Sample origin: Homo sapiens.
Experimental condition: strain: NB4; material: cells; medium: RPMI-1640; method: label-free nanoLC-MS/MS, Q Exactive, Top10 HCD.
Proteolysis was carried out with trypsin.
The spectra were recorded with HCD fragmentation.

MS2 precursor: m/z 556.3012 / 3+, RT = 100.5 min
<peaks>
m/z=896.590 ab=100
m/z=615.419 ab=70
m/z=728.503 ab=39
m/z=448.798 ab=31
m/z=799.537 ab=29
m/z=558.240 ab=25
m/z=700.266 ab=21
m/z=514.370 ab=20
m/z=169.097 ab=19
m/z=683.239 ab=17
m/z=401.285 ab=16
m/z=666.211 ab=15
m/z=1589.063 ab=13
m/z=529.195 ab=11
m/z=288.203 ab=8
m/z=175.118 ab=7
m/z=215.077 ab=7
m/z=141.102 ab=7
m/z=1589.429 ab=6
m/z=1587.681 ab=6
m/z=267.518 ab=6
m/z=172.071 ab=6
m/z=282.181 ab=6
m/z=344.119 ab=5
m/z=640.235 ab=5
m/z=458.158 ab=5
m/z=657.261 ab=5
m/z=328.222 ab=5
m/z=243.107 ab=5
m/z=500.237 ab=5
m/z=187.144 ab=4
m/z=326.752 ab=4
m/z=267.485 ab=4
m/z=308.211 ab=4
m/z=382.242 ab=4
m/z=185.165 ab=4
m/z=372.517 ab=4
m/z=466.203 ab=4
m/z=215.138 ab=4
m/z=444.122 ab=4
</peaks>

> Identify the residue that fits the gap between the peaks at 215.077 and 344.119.
The difference is 129.042, which corresponds to glutamate (E), residue mass 129.043.

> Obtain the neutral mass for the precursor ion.
M = (m/z − 1.00728) × 3 = 1665.882 Da.

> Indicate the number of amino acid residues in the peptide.
Residue count: 16.

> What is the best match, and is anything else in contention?
[Carbamyl]-GNENANGAPAITLLIR 0.99

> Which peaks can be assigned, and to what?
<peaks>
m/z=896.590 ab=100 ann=y8
m/z=615.419 ab=70 ann=y5
m/z=728.503 ab=39 ann=y6
m/z=448.798 ab=31 ann=y8^2+
m/z=799.537 ab=29 ann=y7
m/z=558.240 ab=25 ann=unknown
m/z=700.266 ab=21 ann=b7
m/z=514.370 ab=20 ann=y4
m/z=169.097 ab=19 ann=internal AP
m/z=683.239 ab=17 ann=b7-NH3
m/z=401.285 ab=16 ann=y3
m/z=666.211 ab=15 ann=unknown
m/z=1589.063 ab=13 ann=unknown
m/z=529.195 ab=11 ann=b5
m/z=288.203 ab=8 ann=y2
m/z=175.118 ab=7 ann=y1
m/z=215.077 ab=7 ann=b2
m/z=141.102 ab=7 ann=internal AP-CO
m/z=1589.429 ab=6 ann=unknown
m/z=1587.681 ab=6 ann=unknown
m/z=267.518 ab=6 ann=unknown
m/z=172.071 ab=6 ann=internal NG
m/z=282.181 ab=6 ann=internal PAI
m/z=344.119 ab=5 ann=b3
m/z=640.235 ab=5 ann=unknown
m/z=458.158 ab=5 ann=b4
m/z=657.261 ab=5 ann=unknown
m/z=328.222 ab=5 ann=internal ITL
m/z=243.107 ab=5 ann=internal ANG
m/z=500.237 ab=5 ann=unknown
m/z=187.144 ab=4 ann=internal IT-CO
m/z=326.752 ab=4 ann=unknown
m/z=267.485 ab=4 ann=unknown
m/z=308.211 ab=4 ann=y5^2+
m/z=382.242 ab=4 ann=unknown
m/z=185.165 ab=4 ann=unknown
m/z=372.517 ab=4 ann=unknown
m/z=466.203 ab=4 ann=unknown
m/z=215.138 ab=4 ann=internal IT
m/z=444.122 ab=4 ann=unknown
</peaks>

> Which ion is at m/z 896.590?
The ion y8 accounts for m/z 896.590: the last 8 residues (PAITLLIR), charge 1+.

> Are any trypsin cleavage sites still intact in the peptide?
None were missed.

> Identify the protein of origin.
FACT complex subunit SPT16 (SUPT16H, Q9Y5B9), residues 93 to 108.